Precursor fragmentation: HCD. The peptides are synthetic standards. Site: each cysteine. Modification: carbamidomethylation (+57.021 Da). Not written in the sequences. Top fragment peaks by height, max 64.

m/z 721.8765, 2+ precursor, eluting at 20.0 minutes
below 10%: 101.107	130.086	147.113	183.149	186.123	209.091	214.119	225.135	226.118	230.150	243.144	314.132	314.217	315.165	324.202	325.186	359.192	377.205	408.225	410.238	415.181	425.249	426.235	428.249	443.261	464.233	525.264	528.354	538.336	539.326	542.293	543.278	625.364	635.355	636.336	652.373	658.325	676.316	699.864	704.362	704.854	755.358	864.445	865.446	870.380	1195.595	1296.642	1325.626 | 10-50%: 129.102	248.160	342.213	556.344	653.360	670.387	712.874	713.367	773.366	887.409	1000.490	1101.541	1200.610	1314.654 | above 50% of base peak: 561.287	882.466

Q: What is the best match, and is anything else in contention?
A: KNVTLNPDPSETK
Conf.: 0.99

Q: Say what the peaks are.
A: 561.287 y5; 882.466 b8; 773.366 y7; 713.367 parent-NH3^2+; 887.409 y8; 129.102 y1-H2O; 1101.541 y10; 248.160 y2; 556.344 b5; 670.387 b6; 1314.654 y12; 653.360 b6-NH3; 712.874 parent-H2O^2+; 1200.610 y11; 1000.490 y9; 342.213 b3; 1195.595 b11; 243.144 b2; 443.261 b4; 147.113 y1; 543.278 y5-H2O; 538.336 b5-H2O; 226.118 b2-NH3; 325.186 b3-NH3; 425.249 b4-H2O; 865.446 b8-NH3; 1296.642 b12; 324.202 b3-H2O; 415.181 internal-PSET; 676.316 y6; 464.233 y4; 230.150 y2-H2O; 870.380 y8-NH3; 214.119 internal-NV; 755.358 y7-H2O; 426.235 b4-NH3; 377.205 y3; 186.123 internal-NV-CO; 314.132 internal-PSE; 652.373 b6-H2O; 314.217 a3; 130.086 y1-NH3; 359.192 y3-H2O; 101.107 a1; 525.264 b10-NH3^2+; 428.249 internal-NVTL; 315.165 internal-NVT; 225.135 b2-H2O

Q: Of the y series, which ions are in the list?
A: y1, y2, y3, y4, y5, y6, y7, y8, y9, y10, y11 and y12.

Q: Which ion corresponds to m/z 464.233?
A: The m/z 464.233 peak is y4, meaning the last 4 residues (SETK), charge 1+.

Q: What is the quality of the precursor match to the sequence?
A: A theoretical m/z of 721.8779 puts the error at -2.0 ppm.

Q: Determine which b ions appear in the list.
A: b2, b3, b4, b5, b6, b8, b11 and b12.